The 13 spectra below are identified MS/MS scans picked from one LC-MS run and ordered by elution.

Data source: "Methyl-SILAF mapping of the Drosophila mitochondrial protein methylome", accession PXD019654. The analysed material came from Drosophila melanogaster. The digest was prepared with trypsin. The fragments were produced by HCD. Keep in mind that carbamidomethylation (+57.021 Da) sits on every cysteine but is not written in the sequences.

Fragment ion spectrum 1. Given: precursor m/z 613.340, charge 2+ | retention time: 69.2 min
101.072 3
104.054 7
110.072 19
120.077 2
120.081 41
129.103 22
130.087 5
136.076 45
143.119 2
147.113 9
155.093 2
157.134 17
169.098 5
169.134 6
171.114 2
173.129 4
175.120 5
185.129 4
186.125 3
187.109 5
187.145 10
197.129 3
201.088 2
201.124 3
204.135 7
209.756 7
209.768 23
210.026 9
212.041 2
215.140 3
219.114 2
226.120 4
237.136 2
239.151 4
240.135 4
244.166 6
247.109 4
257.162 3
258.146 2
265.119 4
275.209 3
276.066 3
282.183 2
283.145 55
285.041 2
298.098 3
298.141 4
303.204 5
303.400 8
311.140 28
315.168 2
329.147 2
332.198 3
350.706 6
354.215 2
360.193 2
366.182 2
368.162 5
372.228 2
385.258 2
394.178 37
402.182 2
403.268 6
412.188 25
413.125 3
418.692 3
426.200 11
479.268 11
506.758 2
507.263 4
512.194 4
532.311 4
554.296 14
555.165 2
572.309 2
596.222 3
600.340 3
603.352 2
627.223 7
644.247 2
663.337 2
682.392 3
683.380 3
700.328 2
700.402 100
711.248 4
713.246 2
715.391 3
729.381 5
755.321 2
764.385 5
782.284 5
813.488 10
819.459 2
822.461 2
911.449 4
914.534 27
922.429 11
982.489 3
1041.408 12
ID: FYTIPAEQKK picked at isotope +1, 0.99
Fragment assignments: imm Q 101.07; imm F 120.08; y1-H2O+ 129.10; y1-NH3+ 130.09; imm Y 136.08; y1+ 147.11; PA internal 169.10; TI-CO internal 187.15; TI-H2O internal 197.13; AE internal 201.09; TI internal 215.14; YT-H2O internal 247.11; QK internal 257.16; YT internal 265.12; y2+ 275.21; IPA internal 282.18; a2+ 283.15; PAE internal 298.14; b2+ 311.14; AEQ internal 329.15; y6++ 350.71; y3-H2O+ 385.26; b3-H2O+ 394.18; y3+ 403.27; b3+ 412.19; PAEQ internal 426.20; b4-H2O+ 507.26; y4+ 532.31; PAEQK internal 554.30; y5+ 603.35; y6-H2O+ 682.39; y6-NH3+ 683.38; y6+ 700.40; y7+ 813.49; y8+ 914.53

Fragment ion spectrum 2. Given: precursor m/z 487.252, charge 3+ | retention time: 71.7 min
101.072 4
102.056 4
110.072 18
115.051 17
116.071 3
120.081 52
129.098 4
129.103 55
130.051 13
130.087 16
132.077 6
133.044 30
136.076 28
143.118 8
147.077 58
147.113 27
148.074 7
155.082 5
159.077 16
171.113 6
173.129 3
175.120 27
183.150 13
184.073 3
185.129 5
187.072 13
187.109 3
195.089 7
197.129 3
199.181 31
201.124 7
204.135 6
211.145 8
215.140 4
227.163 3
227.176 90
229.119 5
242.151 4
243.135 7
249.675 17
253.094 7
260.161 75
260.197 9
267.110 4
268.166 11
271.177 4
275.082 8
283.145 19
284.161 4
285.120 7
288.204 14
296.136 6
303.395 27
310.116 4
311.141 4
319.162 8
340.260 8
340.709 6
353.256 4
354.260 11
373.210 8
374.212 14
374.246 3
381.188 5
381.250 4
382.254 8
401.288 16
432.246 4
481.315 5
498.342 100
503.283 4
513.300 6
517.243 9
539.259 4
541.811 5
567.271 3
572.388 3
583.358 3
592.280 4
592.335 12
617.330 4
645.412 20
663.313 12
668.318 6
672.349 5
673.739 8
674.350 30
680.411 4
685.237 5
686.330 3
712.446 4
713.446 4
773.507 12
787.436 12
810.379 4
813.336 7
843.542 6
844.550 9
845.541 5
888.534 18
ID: GGCTGHDKFPILR picked at isotope +2, 0.99
Fragment assignments: imm H 110.07; b2+ 115.05; imm F 120.08; imm C(cam) 133.04; y1+ 175.12; y4++ 249.68; y2-NH3+ 271.18; b3+ 275.08; y2+ 288.20; TGH internal 296.14; GHD internal 310.12; HDK internal 381.19; y3+ 401.29; y4-NH3+ 481.32; y4+ 498.34; y8++ 513.30; y9++ 541.81; y10++ 592.34; y5+ 645.41; y11++ 672.35; b7+ 685.24; y6+ 773.51; b8+ 813.34; y7+ 888.53

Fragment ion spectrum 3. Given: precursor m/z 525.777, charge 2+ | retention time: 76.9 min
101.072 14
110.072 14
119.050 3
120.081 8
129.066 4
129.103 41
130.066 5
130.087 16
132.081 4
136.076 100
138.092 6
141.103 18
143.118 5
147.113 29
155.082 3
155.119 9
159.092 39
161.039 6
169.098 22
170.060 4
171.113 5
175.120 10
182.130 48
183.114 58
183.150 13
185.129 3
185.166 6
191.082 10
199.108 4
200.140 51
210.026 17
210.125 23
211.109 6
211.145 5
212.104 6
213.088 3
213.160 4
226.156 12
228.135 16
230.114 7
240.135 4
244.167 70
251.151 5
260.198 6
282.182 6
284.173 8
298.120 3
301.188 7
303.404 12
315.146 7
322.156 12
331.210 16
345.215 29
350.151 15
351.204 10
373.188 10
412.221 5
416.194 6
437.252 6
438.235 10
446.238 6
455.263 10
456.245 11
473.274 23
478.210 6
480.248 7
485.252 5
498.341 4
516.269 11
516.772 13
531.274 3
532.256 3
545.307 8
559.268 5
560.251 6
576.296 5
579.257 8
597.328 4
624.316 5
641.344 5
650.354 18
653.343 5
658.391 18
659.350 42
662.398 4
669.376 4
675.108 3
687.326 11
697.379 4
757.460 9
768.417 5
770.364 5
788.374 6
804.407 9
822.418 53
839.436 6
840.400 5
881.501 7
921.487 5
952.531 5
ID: QVYWQTPK picked at isotope +1, 0.99
Fragment assignments: a1+ 101.07; y1-H2O+ 129.10; y1-NH3+ 130.09; imm Y 136.08; y1+ 147.11; imm W 159.09; TP-CO internal 171.11; TP internal 199.11; a2+ 200.14; b2-H2O+ 210.13; b2-NH3+ 211.11; QT-H2O internal 212.10; y2-H2O+ 226.16; b2+ 228.14; QT internal 230.11; y2+ 244.17; WQ internal 315.15; YW-CO internal 322.16; y3+ 345.22; YW internal 350.15; b3-H2O+ 373.19; WQT internal 416.19; y4-H2O+ 455.26; y4-NH3+ 456.25; y4+ 473.27; YWQ internal 478.21; precursor-H2O++ 516.27; precursor-H2O++ isotope 516.77; b4-H2O+ 559.27; b4-NH3+ 560.25; YWQT internal 579.26; y5-H2O+ 641.34; y5+ 659.35; b5-H2O+ 687.33; b6-H2O+ 788.37; y6-H2O+ 804.41; y6+ 822.42; y7+ 921.49

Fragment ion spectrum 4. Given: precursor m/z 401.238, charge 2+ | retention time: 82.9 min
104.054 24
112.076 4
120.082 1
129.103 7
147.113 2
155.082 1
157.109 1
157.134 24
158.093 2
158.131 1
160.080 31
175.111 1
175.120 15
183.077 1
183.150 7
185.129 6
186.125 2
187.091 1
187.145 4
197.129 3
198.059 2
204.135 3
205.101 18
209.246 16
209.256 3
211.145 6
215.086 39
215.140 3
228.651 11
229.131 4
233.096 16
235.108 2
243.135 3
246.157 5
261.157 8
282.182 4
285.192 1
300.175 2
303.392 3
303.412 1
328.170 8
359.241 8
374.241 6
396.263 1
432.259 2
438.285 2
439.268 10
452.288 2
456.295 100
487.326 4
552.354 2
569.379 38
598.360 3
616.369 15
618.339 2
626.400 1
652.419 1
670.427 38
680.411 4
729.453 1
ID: MTLPIAR, 0.99
Fragment assignments: imm M 104.05; y1-H2O+ 157.11; IA-CO internal 157.13; y1-NH3+ 158.09; y1+ 175.12; LP-CO internal 183.15; IA internal 185.13; TL-CO internal 187.15; TL-H2O internal 197.13; a2+ 205.10; LP internal 211.15; b2-H2O+ 215.09; TL internal 215.14; y4++ 228.65; y2-NH3+ 229.13; b2+ 233.10; y2+ 246.16; PIA internal 282.18; y5++ 285.19; b3-H2O+ 328.17; y3+ 359.24; y4-H2O+ 438.29; y4-NH3+ 439.27; y4+ 456.30; y5-NH3+ 552.35; y5+ 569.38; y6-H2O+ 652.42; y6+ 670.43

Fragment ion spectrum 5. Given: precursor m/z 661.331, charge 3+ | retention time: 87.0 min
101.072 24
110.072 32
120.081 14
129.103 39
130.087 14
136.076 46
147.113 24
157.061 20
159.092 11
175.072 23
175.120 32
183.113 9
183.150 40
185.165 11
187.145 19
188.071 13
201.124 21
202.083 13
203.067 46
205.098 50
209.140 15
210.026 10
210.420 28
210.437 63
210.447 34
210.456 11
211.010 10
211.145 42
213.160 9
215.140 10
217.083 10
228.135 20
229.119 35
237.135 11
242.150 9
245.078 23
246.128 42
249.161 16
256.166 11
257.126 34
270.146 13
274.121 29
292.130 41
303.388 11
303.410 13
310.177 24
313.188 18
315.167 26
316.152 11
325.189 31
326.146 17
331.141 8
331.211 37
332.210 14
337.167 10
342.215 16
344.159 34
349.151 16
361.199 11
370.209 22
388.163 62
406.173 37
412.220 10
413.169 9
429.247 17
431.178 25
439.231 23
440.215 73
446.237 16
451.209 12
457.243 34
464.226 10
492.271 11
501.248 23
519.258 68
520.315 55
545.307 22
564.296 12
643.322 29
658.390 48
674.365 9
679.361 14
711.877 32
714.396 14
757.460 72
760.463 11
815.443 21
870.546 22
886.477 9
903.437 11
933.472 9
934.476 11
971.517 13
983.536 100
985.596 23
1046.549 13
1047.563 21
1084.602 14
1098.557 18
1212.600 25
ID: SDLDEPLNDPATGHPIYK, 0.90
Fragment assignments: imm H 110.07; y1-H2O+ 129.10; y1-NH3+ 130.09; imm Y 136.08; y1+ 147.11; a2+ 175.07; b2+ 203.07; PAT internal 270.15; y2+ 310.18; b3+ 316.15; PLN internal 325.19; b4-H2O+ 413.17; b4+ 431.18; PLND internal 440.22; PATGH internal 464.23; y9++ 492.27; y4+ 520.32; y13++ 711.88; y6+ 714.40; y7+ 815.44; y8+ 886.48; y9+ 983.54; y10+ 1098.56; y11+ 1212.60

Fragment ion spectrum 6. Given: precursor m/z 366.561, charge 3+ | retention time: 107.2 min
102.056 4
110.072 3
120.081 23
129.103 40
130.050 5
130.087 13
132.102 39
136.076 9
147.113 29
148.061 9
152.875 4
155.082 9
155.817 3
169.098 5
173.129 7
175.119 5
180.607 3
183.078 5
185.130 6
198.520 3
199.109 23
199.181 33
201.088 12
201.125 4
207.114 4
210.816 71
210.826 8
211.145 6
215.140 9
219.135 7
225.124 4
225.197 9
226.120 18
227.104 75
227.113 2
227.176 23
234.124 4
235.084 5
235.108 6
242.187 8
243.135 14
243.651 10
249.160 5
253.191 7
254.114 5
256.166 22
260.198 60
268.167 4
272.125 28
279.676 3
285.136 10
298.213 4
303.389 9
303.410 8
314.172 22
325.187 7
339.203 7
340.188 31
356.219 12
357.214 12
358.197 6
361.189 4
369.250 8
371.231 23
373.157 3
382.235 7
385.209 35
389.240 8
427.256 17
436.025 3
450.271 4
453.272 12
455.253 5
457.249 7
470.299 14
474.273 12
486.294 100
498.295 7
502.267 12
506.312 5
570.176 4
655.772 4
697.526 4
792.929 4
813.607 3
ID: LLEAAIPELK picked at isotope +1, 0.99
Fragment assignments: imm E 102.06; y1-H2O+ 129.10; y1-NH3+ 130.09; y1+ 147.11; a2+ 199.18; b2+ 227.18; y2-H2O+ 242.19; y4++ 243.65; EAA-H2O internal 254.11; AAI internal 256.17; y2+ 260.20; EAA internal 272.13; LEA internal 314.17; IPE internal 340.19; b3+ 356.22; y7++ 371.23; LEAA internal 385.21; y3+ 389.24; b4+ 427.26; IPEL internal 453.27; a5+ 470.30; y4+ 486.29; b5+ 498.30

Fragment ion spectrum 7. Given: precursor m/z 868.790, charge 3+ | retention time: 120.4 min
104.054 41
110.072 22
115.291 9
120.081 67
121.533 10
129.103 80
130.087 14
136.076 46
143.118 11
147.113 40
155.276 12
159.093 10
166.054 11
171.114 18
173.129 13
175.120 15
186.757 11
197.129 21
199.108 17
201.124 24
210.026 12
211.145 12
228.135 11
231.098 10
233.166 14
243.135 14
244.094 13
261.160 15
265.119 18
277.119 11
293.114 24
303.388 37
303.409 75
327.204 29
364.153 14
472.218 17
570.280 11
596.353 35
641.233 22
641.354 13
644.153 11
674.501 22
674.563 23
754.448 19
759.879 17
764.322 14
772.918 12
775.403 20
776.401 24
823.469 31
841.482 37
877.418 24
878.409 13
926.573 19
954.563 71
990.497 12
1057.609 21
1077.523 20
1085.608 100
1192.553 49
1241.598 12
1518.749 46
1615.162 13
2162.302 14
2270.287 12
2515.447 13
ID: LREELLSIMPTKDSLLNEENMK picked at isotope +1, 0.98
Fragment assignments: imm M 104.05; y1-H2O+ 129.10; y1-NH3+ 130.09; y1+ 147.11; PTK internal 327.20; b6+ 754.45; y13++ 759.88; y6+ 764.32; b7-H2O+ 823.47; b7+ 841.48; y7+ 877.42; a8+ 926.57; b8+ 954.56; y8+ 990.50; a9+ 1057.61; y9+ 1077.52; b9+ 1085.61; y10+ 1192.55; y13+ 1518.75

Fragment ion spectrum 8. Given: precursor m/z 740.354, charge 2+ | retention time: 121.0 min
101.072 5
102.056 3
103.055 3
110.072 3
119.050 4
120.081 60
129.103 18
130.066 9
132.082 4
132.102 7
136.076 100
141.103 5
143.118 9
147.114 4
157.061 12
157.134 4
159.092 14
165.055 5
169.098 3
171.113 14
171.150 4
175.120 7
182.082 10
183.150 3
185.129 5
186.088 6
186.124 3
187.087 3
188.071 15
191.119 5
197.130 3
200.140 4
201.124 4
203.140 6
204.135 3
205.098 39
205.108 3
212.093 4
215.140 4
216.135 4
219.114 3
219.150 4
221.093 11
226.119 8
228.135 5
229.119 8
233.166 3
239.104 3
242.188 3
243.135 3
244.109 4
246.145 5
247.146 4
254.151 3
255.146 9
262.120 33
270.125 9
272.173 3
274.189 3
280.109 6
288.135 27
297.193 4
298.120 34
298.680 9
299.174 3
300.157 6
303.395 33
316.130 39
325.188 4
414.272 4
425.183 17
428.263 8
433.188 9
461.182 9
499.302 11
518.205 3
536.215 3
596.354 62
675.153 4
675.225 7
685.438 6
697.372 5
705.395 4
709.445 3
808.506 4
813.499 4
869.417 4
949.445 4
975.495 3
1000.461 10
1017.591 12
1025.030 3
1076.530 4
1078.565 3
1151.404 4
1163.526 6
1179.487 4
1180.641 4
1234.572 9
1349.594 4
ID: VALEFHDGMYANL, 0.85
Fragment assignments: imm E 102.06; imm H 110.07; imm F 120.08; y1+ 132.10; imm Y 136.08; a2+ 143.12; b2+ 171.11; y2-H2O+ 228.14; y2-NH3+ 229.12; y2+ 246.15; y3-H2O+ 299.17; y3-NH3+ 300.16; b6+ 697.37; b8+ 869.42; b9+ 1000.46; b10+ 1163.53; y10-NH3+ 1179.49; b11+ 1234.57

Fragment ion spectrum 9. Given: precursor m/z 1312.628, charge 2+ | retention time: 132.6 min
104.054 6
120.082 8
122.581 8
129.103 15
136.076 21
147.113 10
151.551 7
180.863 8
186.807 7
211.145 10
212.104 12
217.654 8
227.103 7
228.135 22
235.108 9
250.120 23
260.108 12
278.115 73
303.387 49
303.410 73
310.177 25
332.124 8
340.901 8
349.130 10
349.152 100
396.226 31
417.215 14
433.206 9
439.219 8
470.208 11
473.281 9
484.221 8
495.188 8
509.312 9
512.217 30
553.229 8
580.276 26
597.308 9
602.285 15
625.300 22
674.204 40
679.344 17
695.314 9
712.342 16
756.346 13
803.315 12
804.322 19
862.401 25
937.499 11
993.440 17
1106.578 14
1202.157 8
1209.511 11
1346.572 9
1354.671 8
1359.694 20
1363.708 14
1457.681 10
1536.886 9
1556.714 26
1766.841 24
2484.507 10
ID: NYAYLMTPLPLHTDMPYYEYK picked at isotope +1, 0.99
Fragment assignments: imm M 104.05; y1-H2O+ 129.10; imm Y 136.08; y1+ 147.11; PL internal 211.15; YA internal 235.11; a2+ 250.12; b2-H2O+ 260.11; b2+ 278.12; y2+ 310.18; b3-NH3+ 332.12; b3+ 349.15; y3+ 439.22; a4+ 484.22; b4-NH3+ 495.19; b4+ 512.22; PYYE internal 553.23; a5+ 597.31; y4+ 602.29; b5+ 625.30; b6+ 756.35; y6+ 862.40; y7+ 993.44; y9+ 1209.51; y10+ 1346.57; y12+ 1556.71; y14+ 1766.84

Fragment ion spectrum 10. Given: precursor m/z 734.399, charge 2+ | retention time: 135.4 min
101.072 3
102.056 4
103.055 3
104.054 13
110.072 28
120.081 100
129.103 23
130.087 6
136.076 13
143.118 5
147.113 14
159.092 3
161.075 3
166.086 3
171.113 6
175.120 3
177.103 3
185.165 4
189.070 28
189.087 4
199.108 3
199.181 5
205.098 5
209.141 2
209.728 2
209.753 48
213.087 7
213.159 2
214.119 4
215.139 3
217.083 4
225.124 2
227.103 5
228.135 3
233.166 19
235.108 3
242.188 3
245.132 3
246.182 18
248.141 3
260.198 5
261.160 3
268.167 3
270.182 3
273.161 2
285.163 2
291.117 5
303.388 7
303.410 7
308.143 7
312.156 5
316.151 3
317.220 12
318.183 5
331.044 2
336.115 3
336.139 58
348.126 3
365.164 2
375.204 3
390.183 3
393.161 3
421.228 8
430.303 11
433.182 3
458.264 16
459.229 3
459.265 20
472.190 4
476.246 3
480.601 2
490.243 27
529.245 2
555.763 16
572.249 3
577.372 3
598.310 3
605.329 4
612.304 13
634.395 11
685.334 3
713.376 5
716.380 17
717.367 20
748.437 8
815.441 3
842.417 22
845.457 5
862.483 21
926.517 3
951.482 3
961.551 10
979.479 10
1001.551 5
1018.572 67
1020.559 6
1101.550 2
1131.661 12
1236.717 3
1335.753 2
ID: MGFIGVNNGFLGLK picked at isotope +1, 0.99
Fragment assignments: imm M 104.05; imm F 120.08; y1-H2O+ 129.10; y1-NH3+ 130.09; IG-CO internal 143.12; y1+ 147.11; a2+ 161.08; IG internal 171.11; GF-CO internal 177.10; b2+ 189.07; GF internal 205.10; VN internal 214.12; FI-CO internal 233.17; y2-H2O+ 242.19; y2+ 260.20; FI internal 261.16; IGV internal 270.18; a3+ 308.14; y3+ 317.22; GFI internal 318.18; b3+ 336.14; GFIG internal 375.20; y4+ 430.30; NNGF internal 433.18; y5+ 577.37; y6+ 634.40; y7+ 748.44; y8-NH3+ 845.46; y8+ 862.48; y9+ 961.55; y10-NH3+ 1001.55; y10+ 1018.57; y11+ 1131.66; y13+ 1335.75

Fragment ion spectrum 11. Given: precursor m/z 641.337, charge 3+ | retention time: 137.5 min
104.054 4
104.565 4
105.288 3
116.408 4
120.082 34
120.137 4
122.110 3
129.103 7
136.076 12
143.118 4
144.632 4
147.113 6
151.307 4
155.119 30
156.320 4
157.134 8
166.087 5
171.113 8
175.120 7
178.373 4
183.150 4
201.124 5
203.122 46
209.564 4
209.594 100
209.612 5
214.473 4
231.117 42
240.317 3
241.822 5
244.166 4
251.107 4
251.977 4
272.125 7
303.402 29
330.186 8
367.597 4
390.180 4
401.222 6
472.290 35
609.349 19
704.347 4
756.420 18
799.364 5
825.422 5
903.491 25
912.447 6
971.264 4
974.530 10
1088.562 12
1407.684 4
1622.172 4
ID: VMVAIDGFNAFFHPVTR picked at isotope +1, 0.99
Fragment assignments: imm M 104.05; imm F 120.08; VA-CO internal 143.12; VA internal 171.11; y1+ 175.12; VT internal 201.12; a2+ 203.12; b2+ 231.12; b3+ 330.19; GFNA internal 390.18; b4+ 401.22; y4+ 472.29; y5+ 609.35; y12++ 704.35; y6+ 756.42; y7+ 903.49; y8+ 974.53; y9+ 1088.56; y12+ 1407.68

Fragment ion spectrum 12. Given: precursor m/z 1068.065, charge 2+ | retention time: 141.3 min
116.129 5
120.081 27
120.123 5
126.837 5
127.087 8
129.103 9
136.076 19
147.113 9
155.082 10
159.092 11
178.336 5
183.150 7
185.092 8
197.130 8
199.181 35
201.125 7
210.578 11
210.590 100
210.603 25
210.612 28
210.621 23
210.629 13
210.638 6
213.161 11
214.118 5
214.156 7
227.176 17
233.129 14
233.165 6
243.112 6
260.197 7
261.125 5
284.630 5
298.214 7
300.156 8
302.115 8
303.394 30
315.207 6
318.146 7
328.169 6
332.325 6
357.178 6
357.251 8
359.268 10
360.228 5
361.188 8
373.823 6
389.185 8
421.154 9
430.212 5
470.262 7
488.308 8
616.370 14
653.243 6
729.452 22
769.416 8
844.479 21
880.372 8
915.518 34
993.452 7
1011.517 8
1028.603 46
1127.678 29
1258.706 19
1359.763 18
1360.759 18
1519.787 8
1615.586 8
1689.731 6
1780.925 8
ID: IIAGPYCTMVLADLGAEVIK picked at isotope +1, 0.90
Fragment assignments: y1-H2O+ 129.10; imm Y 136.08; y1+ 147.11; a2+ 199.18; b2+ 227.18; y2+ 260.20; b3+ 298.21; LAD internal 300.16; GPY internal 318.15; ADLG internal 357.18; y3+ 359.27; AGPY internal 389.19; PYC internal 421.15; y4+ 488.31; y6+ 616.37; PYCTM internal 653.24; y7+ 729.45; y8+ 844.48; y9+ 915.52; y10+ 1028.60; y11+ 1127.68; y12+ 1258.71; y13+ 1359.76; y13+ isotope 1360.76; y14+ 1519.79

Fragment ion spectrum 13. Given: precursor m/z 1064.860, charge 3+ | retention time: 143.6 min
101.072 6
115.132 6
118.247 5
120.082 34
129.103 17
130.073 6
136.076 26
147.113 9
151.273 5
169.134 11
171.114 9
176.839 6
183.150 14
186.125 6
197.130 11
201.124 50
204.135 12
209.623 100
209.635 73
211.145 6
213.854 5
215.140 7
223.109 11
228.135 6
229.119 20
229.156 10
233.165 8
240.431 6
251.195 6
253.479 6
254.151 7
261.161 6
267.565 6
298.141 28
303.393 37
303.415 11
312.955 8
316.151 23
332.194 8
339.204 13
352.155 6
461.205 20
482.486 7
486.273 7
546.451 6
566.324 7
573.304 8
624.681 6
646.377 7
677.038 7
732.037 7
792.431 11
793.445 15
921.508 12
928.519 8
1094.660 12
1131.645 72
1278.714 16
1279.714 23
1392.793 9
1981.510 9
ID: DISYFEDENCREQLLFPLQFSELLGK picked at isotope +2, 0.90
Fragment assignments: imm Q 101.07; imm F 120.08; y1-H2O+ 129.10; imm Y 136.08; y1+ 147.11; y2-H2O+ 186.13; a2+ 201.12; y2+ 204.14; b2+ 229.12; b3-H2O+ 298.14; b3+ 316.15; PLQ internal 339.20; b4-H2O+ 461.21; FPLQ internal 486.27; y10++ 566.32; PLQFS internal 573.30; y6+ 646.38; y7+ 793.45; y8+ 921.51; y10+ 1131.65; y11+ 1278.71; y11+ isotope 1279.71